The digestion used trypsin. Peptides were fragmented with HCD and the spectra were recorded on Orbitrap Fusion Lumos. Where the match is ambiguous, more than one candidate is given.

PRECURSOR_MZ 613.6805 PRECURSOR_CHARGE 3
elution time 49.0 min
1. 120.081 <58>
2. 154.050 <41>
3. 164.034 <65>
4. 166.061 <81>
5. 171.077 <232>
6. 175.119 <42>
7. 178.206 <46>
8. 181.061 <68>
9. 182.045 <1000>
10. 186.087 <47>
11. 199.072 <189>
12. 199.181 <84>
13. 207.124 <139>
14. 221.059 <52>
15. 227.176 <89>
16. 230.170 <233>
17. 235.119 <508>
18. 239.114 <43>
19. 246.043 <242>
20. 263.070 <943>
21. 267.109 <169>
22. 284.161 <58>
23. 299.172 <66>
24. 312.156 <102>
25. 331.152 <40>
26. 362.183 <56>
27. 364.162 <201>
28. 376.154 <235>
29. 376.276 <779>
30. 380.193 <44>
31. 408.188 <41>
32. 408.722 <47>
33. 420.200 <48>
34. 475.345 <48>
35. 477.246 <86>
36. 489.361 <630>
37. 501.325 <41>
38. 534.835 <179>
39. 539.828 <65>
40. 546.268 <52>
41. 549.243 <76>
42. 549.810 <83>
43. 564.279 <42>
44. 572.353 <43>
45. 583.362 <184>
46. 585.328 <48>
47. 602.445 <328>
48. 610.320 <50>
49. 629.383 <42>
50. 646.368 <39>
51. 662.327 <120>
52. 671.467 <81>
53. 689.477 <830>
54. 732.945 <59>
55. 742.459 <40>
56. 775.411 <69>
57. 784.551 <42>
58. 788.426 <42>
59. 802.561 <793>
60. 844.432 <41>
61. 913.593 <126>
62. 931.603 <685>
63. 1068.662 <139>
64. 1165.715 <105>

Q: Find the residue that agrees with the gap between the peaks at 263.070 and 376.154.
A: The spacing of 113.084 matches leucine or isoleucine (L/I), whose residue mass is 113.084.

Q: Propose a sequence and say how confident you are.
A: DM[Oxidation]LLANPHELSLLK[TMT6plex]
How sure: near certain, 99%
Other possibilities: none

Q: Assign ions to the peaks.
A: y(1) at 376.28, y(2) at 489.36, y(3) at 602.45, y(4) at 689.48, y(5) at 802.56, y(6) at 931.60, y(7) at 1068.66, y(7)^2 at 534.84, y(8) at 1165.72, y(8)^2 at 583.36, b(2) at 263.07, b(3) at 376.15, y(4)-H2O at 671.47, y(5)-H2O at 784.55, y(6)-H2O at 913.59, b(2)-CH4SO at 199.07, b(3)-CH4SO at 312.16, b(6)-CH4SO at 610.32, b(8)-CH4SO at 844.43, int AN at 186.09, int LL-CO at 199.18, int PH-CO at 207.12, int LL at 227.18, int PH at 235.12, int HE-CO at 239.11, int HE at 267.11, int LAN at 299.17, int HEL-H2O at 362.18, int PHE at 364.16, int HEL at 380.19, int ANPH at 420.20, int PHEL at 477.25, int PHELS at 564.28, tag ion at 230.17

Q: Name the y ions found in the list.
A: y1, y2, y3, y4, y5, y6, y7 and y8.

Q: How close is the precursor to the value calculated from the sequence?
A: The calculated m/z is 613.6798, so the error is +1.2 ppm.

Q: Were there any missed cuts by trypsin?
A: It has none.

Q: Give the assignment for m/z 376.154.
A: m/z 376.154: b(3), the first 3 residues (DML), charge 1+.